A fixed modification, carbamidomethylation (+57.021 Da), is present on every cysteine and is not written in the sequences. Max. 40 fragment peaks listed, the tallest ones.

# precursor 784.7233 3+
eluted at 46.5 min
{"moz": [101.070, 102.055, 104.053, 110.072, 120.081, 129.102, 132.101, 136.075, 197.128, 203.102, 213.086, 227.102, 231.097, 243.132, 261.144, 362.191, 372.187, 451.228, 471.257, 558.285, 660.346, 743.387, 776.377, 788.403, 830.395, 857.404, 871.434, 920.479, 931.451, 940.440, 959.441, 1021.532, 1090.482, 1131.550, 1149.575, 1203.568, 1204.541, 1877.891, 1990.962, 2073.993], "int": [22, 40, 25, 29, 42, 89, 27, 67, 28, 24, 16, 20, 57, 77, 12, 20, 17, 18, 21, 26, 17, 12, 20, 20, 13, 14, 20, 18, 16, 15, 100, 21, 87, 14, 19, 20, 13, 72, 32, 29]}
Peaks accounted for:
y(1)	132.101
y(2)	261.144
y(3)	362.191
y(8)	920.479
y(9)	1021.532
b(3)	372.187
b(4)	471.257
b(5)	558.285
b(8)	830.395
b(9)	959.441
b(10)	1090.482
b(11)	1203.568
b(17)	1877.891
b(18)	1990.962
y(2)-H2O	243.132
y(14)-H2O²⁺	788.403
b(19)-H2O	2073.993
a(9)	931.451
int. TE-CO	203.102
int. TE-H2O	213.086
int. TE	231.097
immonium Q	101.070
immonium E	102.055
immonium M	104.053
Assignment: NKEVSSNAEMIQTSKTEITEL
Probability: 0.98
Monoisotopic mass: 2351.1526 Da; Backbone bonds with an ion: 13 of 20; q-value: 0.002; Protein's organism: Mus musculus; Observed mass: 2351.148 Da; Residues whose order the peaks leave open: N1-E3, S6-A8, S14-E17

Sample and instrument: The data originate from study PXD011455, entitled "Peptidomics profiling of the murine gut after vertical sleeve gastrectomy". Sample organism: Mus musculus. Experimental condition: extract: 80% acetonitrile supernatant, HLB solid phase extraction, reduced and alkylated peptides. Was there a digestion step? No, the peptides were measured without protease treatment. Acquisition instrument: Q Exactive.